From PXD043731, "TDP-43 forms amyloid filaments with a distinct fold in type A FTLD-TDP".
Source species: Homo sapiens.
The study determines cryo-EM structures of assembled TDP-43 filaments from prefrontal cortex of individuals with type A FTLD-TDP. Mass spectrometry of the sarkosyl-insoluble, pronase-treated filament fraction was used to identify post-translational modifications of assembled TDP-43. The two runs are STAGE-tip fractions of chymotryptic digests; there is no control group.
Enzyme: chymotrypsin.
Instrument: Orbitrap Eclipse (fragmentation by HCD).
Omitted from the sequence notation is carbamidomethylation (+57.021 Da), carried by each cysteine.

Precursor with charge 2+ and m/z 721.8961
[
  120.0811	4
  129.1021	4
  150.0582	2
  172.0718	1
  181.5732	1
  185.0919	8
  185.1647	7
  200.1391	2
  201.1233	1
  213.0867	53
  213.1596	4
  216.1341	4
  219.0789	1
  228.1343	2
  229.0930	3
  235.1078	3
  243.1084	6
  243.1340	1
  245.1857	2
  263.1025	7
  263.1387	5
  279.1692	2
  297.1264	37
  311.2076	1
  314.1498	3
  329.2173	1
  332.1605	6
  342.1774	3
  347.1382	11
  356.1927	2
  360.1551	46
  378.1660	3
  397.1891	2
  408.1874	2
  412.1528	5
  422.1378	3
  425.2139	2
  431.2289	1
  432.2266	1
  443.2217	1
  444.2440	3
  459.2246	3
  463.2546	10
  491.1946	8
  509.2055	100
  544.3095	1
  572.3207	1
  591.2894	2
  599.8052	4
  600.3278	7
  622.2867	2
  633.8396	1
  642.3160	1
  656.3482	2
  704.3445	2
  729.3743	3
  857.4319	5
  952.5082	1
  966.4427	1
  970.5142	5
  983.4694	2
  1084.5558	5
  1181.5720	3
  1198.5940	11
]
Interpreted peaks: 216.1341 is b2+, 245.1857 is y2+, 311.2076 is b3-H2O+, 329.2173 is b3+, 356.1927 is b7-H2O++, 444.2440 is b4+, 591.2894 is b11-NH3++, 599.8052 is b11++, 600.3278 is b6+, 656.3482 is b12++, 729.3743 is b7+, 857.4319 is b8+, 952.5082 is b9-H2O+, 970.5142 is b9+, 1084.5558 is b10+, 1181.5720 is b11-NH3+, 1198.5940 is b11+
Hits:
  SKIDGVEQLNNIL (prob. 90%)
Calculated monoisotopic mass: 1441.7777 Da
Intensity explained: 14%
Organism: Homo sapiens
Measured neutral mass: 1441.778 Da